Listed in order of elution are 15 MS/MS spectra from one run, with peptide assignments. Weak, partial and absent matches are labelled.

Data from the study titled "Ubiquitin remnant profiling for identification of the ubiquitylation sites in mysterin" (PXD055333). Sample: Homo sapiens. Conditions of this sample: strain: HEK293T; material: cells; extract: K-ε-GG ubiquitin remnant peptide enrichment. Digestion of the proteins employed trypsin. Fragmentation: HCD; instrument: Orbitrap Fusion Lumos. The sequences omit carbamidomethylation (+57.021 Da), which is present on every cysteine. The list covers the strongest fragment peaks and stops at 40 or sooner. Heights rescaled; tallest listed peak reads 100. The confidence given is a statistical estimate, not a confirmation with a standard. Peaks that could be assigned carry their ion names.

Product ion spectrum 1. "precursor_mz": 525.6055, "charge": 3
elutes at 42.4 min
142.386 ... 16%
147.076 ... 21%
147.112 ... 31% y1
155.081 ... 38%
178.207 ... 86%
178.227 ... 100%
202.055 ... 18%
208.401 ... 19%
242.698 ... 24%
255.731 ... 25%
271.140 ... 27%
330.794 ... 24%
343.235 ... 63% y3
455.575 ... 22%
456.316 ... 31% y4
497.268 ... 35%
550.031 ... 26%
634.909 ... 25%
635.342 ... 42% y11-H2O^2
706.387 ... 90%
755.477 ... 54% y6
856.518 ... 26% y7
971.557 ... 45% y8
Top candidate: EASSTQDTGK[+114.0429]LPVK
Est. probability: 90%
Formula: C65H111N19O26
Intensity explained: 33%
From protein: Tyrosine-protein kinase CSK (CSK, P41240)
Observed mass: 1573.795 Da

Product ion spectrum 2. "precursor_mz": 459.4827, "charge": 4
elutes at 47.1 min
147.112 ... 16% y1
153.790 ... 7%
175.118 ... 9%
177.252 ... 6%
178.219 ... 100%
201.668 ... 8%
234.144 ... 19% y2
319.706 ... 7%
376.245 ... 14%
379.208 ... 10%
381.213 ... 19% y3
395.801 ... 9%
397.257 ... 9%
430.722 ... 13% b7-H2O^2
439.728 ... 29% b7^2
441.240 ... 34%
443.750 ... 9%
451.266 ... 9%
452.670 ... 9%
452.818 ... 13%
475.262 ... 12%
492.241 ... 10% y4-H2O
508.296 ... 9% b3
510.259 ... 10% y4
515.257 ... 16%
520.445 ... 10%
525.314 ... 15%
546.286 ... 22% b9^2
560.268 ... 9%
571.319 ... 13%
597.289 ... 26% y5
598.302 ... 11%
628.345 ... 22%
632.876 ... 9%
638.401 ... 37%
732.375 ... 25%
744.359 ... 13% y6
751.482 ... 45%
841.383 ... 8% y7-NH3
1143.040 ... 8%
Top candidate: K[+114.0429]KHPDASVNFSEFSK
Est. probability: 60%
Next best: KK[+114.0429]HPDASVNFSEFSK, 40%
From protein: High mobility group protein B1 (HMGB1, P09429)
Observed mass: 1833.902 Da

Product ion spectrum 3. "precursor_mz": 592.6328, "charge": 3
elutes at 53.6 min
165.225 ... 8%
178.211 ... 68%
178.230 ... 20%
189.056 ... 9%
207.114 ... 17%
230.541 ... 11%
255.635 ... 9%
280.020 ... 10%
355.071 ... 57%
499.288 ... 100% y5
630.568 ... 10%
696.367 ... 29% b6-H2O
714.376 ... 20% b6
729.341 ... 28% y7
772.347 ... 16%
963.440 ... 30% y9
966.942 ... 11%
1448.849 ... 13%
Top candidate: LK[+114.0429]GEATVSFDDPPSAK
Est. probability: 90%
Formula: C77H122N20O28
Intensity explained: 45%
From protein: RNA-binding protein FUS (FUS, P35637)
Observed mass: 1774.877 Da

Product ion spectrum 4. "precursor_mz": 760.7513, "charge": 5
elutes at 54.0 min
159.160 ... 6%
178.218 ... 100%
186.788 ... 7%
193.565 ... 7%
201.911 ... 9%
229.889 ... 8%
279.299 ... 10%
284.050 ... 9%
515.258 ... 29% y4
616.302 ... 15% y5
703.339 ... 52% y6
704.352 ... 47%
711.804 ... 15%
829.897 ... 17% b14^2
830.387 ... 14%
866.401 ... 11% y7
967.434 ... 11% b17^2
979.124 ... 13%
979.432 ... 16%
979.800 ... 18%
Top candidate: SDKKPDREEIQMSNMGSNTK[+114.0429]SLDNNYSTPNER
Est. probability: 35%
Next best: SDK[+114.0429]KPDREEIQMSNMGSNTKSLDNNYSTPNER, 15%; SDKK[+114.0429]PDREEIQMSNMGSNTKSLDNNYSTPNER, 10%; none of these, 40%
Observed mass: 3798.720 Da

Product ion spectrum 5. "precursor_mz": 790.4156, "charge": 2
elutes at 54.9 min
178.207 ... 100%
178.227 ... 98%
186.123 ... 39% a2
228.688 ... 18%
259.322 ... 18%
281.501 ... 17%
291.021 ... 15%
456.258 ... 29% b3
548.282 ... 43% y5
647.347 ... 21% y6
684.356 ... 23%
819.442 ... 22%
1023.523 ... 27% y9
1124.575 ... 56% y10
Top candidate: NVK[+114.0429]TNYVVWGTGK
Est. probability: 90%
Formula: C71H110N20O21
Intensity explained: 41%
From protein: Parafibromin (CDC73, Q6P1J9)
Observed mass: 1578.817 Da

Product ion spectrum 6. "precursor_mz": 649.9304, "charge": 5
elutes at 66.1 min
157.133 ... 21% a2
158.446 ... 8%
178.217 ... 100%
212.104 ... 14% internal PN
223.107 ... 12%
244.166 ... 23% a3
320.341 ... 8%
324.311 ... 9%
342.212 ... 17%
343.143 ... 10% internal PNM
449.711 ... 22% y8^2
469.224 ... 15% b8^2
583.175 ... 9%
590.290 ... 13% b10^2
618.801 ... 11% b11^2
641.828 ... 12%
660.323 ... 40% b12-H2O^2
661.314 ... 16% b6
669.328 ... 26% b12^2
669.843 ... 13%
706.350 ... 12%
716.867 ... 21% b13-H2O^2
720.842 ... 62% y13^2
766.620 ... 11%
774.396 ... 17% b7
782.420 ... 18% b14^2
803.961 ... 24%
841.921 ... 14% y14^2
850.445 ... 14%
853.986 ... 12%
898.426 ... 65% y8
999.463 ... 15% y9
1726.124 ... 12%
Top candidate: ALSDHHIYLEGTLLK[+114.0429]PNMVTPGHACTQK
Est. probability: 90%
Formula: C141H225N41O43S2
Intensity explained: 61%
From protein: Fructose-bisphosphate aldolase A (ALDOA, P04075)
Observed mass: 3244.616 Da

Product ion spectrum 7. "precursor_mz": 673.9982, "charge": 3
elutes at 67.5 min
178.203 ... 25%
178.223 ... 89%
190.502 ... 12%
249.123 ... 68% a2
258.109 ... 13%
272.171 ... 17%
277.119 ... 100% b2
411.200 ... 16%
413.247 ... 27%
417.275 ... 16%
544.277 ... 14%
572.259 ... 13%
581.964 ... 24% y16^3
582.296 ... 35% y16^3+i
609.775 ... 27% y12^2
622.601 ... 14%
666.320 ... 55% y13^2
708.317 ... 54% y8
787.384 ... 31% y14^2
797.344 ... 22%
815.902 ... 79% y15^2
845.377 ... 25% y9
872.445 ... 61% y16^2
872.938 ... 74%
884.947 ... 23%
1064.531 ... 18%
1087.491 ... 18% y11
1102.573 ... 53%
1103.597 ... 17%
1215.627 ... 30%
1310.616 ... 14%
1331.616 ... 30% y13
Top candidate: FELGK[+114.0429]LMELHGEGSSSGK
Est. probability: 90%
Formula: C86H138N24O30S
Intensity explained: 54%
From protein: Small ribosomal subunit protein eS1 (RPS3A, P61247)
Observed mass: 2018.973 Da

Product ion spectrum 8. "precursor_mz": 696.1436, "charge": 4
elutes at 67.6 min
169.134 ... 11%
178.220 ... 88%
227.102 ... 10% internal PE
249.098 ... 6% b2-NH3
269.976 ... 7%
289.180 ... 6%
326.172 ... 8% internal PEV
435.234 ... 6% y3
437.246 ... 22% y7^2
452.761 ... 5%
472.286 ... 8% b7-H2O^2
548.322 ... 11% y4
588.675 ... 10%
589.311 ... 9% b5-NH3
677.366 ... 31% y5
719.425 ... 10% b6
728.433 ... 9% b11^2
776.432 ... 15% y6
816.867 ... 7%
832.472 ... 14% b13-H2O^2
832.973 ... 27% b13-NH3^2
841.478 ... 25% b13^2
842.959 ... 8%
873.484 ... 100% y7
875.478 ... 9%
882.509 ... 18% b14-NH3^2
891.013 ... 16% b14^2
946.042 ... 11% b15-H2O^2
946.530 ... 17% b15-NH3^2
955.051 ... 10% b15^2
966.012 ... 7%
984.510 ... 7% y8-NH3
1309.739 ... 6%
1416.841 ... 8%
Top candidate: QHVQILK[+114.0429]QRPLPEVQPVEIYPR
Est. probability: 90%
Formula: C126H205N37O34
Intensity explained: 69%
Observed mass: 2780.545 Da

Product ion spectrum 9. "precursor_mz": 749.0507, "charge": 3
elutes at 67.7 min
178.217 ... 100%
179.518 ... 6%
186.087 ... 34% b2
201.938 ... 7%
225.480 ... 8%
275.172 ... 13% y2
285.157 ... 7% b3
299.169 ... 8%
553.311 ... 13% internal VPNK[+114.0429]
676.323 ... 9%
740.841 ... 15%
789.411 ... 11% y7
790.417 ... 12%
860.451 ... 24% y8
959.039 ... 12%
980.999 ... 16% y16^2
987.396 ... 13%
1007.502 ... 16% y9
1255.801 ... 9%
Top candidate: ANVPNK[+114.0429]VIQCFAETGQVQK
Est. probability: 90%
Formula: C96H157N29O31S
Intensity explained: 40%
From protein: Clathrin heavy chain 1 (CLTC, Q00610)
Observed mass: 2244.130 Da

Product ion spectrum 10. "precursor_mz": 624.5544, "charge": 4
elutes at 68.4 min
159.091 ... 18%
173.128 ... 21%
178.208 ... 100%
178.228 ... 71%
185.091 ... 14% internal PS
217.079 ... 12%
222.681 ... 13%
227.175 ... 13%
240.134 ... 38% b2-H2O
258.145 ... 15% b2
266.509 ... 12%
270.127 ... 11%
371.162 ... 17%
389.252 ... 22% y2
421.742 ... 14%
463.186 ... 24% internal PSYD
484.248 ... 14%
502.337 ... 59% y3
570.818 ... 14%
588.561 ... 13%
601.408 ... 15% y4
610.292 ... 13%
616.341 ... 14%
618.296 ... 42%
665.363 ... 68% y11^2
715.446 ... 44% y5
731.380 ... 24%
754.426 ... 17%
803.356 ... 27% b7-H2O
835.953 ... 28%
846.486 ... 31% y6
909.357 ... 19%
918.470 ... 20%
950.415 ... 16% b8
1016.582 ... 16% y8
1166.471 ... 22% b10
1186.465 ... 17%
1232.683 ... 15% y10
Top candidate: EKPSYDTETDPSEGLMNVLK[+114.0429]K
Est. probability: 98%
Formula: C106H171N27O40S
Intensity explained: 44%
From protein: Calcyclin-binding protein (CACYBP, Q9HB71)
Observed mass: 2494.188 Da

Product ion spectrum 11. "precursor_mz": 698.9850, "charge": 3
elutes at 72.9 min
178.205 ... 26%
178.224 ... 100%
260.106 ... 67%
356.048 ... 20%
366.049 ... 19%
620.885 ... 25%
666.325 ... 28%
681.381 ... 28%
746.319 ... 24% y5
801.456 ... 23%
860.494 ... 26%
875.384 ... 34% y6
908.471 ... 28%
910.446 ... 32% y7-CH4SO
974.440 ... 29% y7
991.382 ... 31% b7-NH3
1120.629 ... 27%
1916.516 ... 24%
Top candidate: QQCFSK[+114.0429]DIVENYFM[+15.9949]R
Est. probability: 60%
Next best: none of these, 40%
Observed mass: 2093.933 Da

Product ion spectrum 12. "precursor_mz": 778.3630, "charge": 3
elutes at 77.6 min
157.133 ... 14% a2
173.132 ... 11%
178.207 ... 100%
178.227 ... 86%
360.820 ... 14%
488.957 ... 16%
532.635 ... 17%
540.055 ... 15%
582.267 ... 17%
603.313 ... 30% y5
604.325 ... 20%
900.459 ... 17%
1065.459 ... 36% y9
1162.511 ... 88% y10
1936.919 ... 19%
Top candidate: LASIDEK[+114.0429]NWPSDEMPDFPK
Est. probability: 60%
Next best: none of these, 40%
Observed mass: 2332.067 Da

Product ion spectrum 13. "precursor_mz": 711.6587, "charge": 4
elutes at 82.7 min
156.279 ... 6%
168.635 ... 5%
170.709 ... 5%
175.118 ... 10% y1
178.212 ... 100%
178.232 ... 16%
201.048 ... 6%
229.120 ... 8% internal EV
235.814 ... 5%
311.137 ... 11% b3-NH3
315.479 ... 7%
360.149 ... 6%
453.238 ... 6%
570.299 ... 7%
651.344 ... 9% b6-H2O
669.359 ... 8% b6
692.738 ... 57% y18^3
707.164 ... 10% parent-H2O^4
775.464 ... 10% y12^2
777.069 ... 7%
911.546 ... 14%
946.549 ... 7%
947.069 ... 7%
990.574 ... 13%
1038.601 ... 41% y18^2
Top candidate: QAQIEVVPSASALIIKALK[+114.0429]EPPRDR
Est. probability: 45%
Next best: QAQIEVVPSASALIIK[+114.0429]ALKEPPRDR, 40%
From protein: Large ribosomal subunit protein uL11 (RPL12, P30050)
Observed mass: 2842.606 Da

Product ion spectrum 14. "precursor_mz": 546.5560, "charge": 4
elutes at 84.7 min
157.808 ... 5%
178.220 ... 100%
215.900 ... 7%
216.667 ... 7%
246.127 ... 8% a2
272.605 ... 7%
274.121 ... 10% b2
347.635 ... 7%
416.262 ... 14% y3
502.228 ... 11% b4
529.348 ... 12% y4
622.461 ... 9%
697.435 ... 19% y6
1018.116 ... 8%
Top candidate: ICLDILKDK[+114.0429]WSPALQIR
Est. probability: 50%
Next best: ICLDILK[+114.0429]DKWSPALQIR, 40%
From protein: Ubiquitin-conjugating enzyme E2 N (UBE2N, P61088)
Observed mass: 2182.195 Da

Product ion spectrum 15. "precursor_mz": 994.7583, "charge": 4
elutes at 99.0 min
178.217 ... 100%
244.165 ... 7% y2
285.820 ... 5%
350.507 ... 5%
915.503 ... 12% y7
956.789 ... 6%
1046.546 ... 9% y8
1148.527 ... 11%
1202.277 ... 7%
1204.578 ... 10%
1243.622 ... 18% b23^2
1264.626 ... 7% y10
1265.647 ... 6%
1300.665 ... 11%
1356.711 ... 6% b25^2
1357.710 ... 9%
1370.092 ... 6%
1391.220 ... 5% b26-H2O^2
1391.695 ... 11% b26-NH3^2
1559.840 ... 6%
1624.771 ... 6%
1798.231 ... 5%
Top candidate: EIIQDVTLHDLDVANARPQGGQDILSMMGQLMK[+114.0429]PK
Est. probability: 60%
Next best: none of these, 40%
Observed mass: 3975.004 Da